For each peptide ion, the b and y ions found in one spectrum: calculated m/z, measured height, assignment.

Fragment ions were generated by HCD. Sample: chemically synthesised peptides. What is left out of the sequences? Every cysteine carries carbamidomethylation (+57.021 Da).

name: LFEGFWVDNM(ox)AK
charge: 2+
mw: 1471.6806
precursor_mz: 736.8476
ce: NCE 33
m_z: [147.113, 261.160, 390.202, 879.403, 1083.493, 1212.535, 1359.604]
rel_int: [70, 977, 183, 61, 958, 999, 127]
assignment: ["y(1)", "b(2)", "b(3)", "y(7)", "y(9)", "y(10)", "y(11)"]

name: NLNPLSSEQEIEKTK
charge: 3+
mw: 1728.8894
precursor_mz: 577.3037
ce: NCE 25
m_z: [147.113, 188.631, 228.134, 248.160, 309.695, 342.177, 374.216, 376.255, 438.245, 439.230, 502.767, 505.298, 546.283, 552.314, 589.799, 618.382, 639.346, 646.341, 694.867, 747.425, 751.888, 808.430, 875.483, 1004.526, 1091.558, 1178.590, 1291.674]
rel_int: [21, 1, 415, 26, 2, 86, 2, 27, 6, 4, 4, 23, 24, 2, 80, 18, 2, 56, 987, 20, 999, 41, 16, 8, 18, 53, 7]
assignment: ["y(1)", "y(3)(2+)", "b(2)", "y(2)", "y(5)(2+)", "b(3)", "y(6)(2+)", "y(3)", "y(7)(2+)", "b(4)", "y(8)(2+)", "y(4)", "y(9)(2+)", "b(5)", "y(10)(2+)", "y(5)", "b(6)", "y(11)(2+)", "y(12)(2+)", "y(6)", "y(13)(2+)", "y(14)(2+)", "y(7)", "y(8)", "y(9)", "y(10)", "y(11)"]

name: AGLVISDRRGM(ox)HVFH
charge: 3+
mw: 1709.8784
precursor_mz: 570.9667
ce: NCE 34
m_z: [129.066, 156.077, 242.150, 270.140, 303.145, 341.218, 402.214, 454.302, 484.785, 513.296, 528.269, 539.273, 586.814, 629.299, 655.343, 656.361, 685.841, 704.878, 735.375, 778.412, 791.917, 820.428]
rel_int: [21, 999, 172, 8, 157, 65, 16, 12, 9, 5, 81, 10, 10, 13, 96, 36, 40, 89, 37, 107, 10, 31]
assignment: ["b(2)", "y(1)", "b(3)", "y(4)(2+)", "y(2)", "b(4)", "y(3)", "b(5)", "b(9)(2+)", "b(10)(2+)", "y(8)(2+)", "y(4)", "b(11)(2+)", "y(10)(2+)", "b(12)(2+)", "b(7)", "y(11)(2+)", "b(13)(2+)", "y(12)(2+)", "b(14)(2+)", "y(13)(2+)", "y(14)(2+)"]

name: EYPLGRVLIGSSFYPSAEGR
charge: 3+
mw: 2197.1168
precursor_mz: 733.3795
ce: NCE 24
m_z: [232.140, 293.113, 308.656, 390.188, 408.224, 432.220, 464.766, 519.252, 521.308, 593.335, 616.305, 635.807, 636.851, 710.385, 716.373, 779.368, 815.441, 848.444, 904.986, 926.437, 928.525, 953.513, 1013.469, 1041.609, 1098.631, 1100.501, 1157.522, 1270.606, 1272.695, 1419.763, 1582.826]
rel_int: [32, 111, 295, 142, 31, 16, 24, 62, 25, 25, 999, 9, 26, 29, 18, 268, 48, 55, 29, 109, 44, 448, 39, 38, 20, 18, 63, 21, 20, 46, 20]
assignment: ["y(2)", "b(2)", "y(6)(2+)", "y(7)(2+)", "b(7)(2+)", "y(4)", "b(8)(2+)", "y(5)", "b(9)(2+)", "b(11)(2+)", "y(6)", "y(12)(2+)", "b(12)(2+)", "b(13)(2+)", "b(6)", "y(7)", "b(7)", "y(16)(2+)", "y(17)(2+)", "y(8)", "b(8)", "y(18)(2+)", "y(9)", "b(9)", "b(10)", "y(10)", "y(11)", "y(12)", "b(12)", "b(13)", "b(14)"]

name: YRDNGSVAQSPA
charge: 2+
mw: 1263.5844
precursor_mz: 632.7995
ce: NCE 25
m_z: [187.108, 274.140, 320.172, 396.685, 402.198, 432.204, 435.199, 473.235, 496.233, 539.749, 588.276, 606.263, 693.295, 792.363, 863.401, 991.459, 1078.491]
rel_int: [999, 416, 11, 19, 26, 47, 7, 25, 56, 227, 33, 18, 30, 198, 180, 441, 815]
assignment: ["y(2)", "y(3)", "b(2)", "b(7)(2+)", "y(4)", "b(8)(2+)", "b(3)", "y(5)", "b(9)(2+)", "b(10)(2+)", "b(11)(2+)", "b(5)", "b(6)", "b(7)", "b(8)", "b(9)", "b(10)"]

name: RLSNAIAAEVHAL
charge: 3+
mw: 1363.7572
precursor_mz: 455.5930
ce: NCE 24
m_z: [132.102, 271.656, 320.177, 328.198, 340.198, 355.695, 363.716, 439.266, 471.267, 542.305, 568.309, 639.346, 655.389, 710.383, 726.426, 797.463, 823.467]
rel_int: [48, 38, 11, 54, 85, 30, 17, 47, 116, 999, 74, 146, 137, 348, 37, 6, 15]
assignment: ["y(1)", "b(5)(2+)", "y(6)(2+)", "b(6)(2+)", "y(3)", "y(7)(2+)", "b(7)(2+)", "y(4)", "b(4)", "b(5)", "y(5)", "y(6)", "b(6)", "y(7)", "b(7)", "b(8)", "y(8)"]

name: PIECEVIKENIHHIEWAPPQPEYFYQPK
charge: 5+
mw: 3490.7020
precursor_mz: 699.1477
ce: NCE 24
m_z: [147.113, 211.144, 244.166, 340.187, 341.682, 372.224, 423.213, 533.936, 535.287, 536.261, 549.779, 606.800, 614.645, 663.342, 676.672, 677.332, 682.356, 697.343, 700.351, 728.328, 731.872, 732.702, 765.053, 800.401, 807.739, 841.412, 845.419, 856.943, 921.464, 974.462, 986.481, 1014.504, 1015.494, 1050.023, 1051.515, 1071.515, 1098.549, 1098.550]
rel_int: [7, 16, 24, 5, 6, 7, 7, 6, 30, 323, 33, 6, 21, 6, 129, 88, 55, 21, 999, 9, 8, 69, 10, 11, 29, 8, 82, 12, 26, 17, 19, 21, 15, 131, 44, 225, 5, 5]
assignment: ["y(1)", "b(2)", "y(2)", "b(3)", "y(5)(2+)", "y(3)", "y(6)(2+)", "b(13)(3+)", "y(4)", "y(8)(2+)", "b(9)(2+)", "b(10)(2+)", "b(15)(3+)", "b(11)(2+)", "b(16)(3+)", "y(16)(3+)", "y(5)", "y(11)(2+)", "b(17)(3+)", "b(6)", "b(12)(2+)", "b(18)(3+)", "b(19)(3+)", "b(13)(2+)", "b(20)(3+)", "b(7)", "y(6)", "b(14)(2+)", "b(15)(2+)", "y(7)", "b(24)(3+)", "b(16)(2+)", "y(16)(2+)", "b(17)(2+)", "y(25)(3+)", "y(8)", "b(18)(2+)", "b(9)"]

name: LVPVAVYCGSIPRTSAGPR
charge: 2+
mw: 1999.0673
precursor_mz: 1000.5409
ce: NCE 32
m_z: [175.119, 213.160, 272.172, 310.213, 329.193, 400.230, 409.281, 480.318, 487.262, 549.804, 579.386, 588.310, 711.351, 742.450, 760.886, 796.404, 841.464, 894.465, 902.480, 1258.632, 1412.772, 1421.695]
rel_int: [124, 111, 44, 86, 47, 40, 50, 167, 74, 45, 89, 62, 56, 45, 55, 63, 152, 999, 47, 59, 54, 89]
assignment: ["y(1)", "b(2)", "y(2)", "b(3)", "y(3)", "y(4)", "b(4)", "b(5)", "y(5)", "y(11)(2+)", "b(6)", "y(6)", "y(13)(2+)", "b(7)", "y(14)(2+)", "y(15)(2+)", "y(8)", "y(17)(2+)", "b(8)", "y(12)", "b(13)", "y(13)"]

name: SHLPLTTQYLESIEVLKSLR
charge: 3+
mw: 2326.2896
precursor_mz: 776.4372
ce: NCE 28
m_z: [175.119, 225.098, 338.182, 358.245, 375.235, 422.766, 439.740, 479.308, 503.330, 521.272, 522.824, 548.319, 577.814, 587.346, 616.414, 643.888, 649.367, 685.851, 715.482, 725.419, 789.448, 806.914, 839.972, 844.525, 856.449, 878.473, 890.496, 947.038, 957.609, 995.565, 1041.536, 1044.641, 1052.107, 1173.684, 1286.768, 1370.695, 1449.831, 1577.890]
rel_int: [27, 513, 670, 11, 46, 12, 18, 8, 50, 31, 31, 17, 21, 17, 37, 13, 12, 8, 41, 17, 16, 13, 39, 86, 20, 36, 57, 24, 21, 999, 50, 70, 235, 62, 38, 15, 38, 14]
assignment: ["y(1)", "b(2)", "b(3)", "y(6)(2+)", "y(3)", "y(7)(2+)", "b(8)(2+)", "y(8)(2+)", "y(4)", "b(9)(2+)", "y(9)(2+)", "b(5)", "b(10)(2+)", "y(10)(2+)", "y(5)", "y(11)(2+)", "b(6)", "b(12)(2+)", "y(6)", "y(12)(2+)", "y(13)(2+)", "b(14)(2+)", "y(14)(2+)", "y(7)", "b(15)(2+)", "b(8)", "y(15)(2+)", "y(16)(2+)", "y(8)", "y(17)(2+)", "b(9)", "y(9)", "y(18)(2+)", "y(10)", "y(11)", "b(12)", "y(12)", "y(13)"]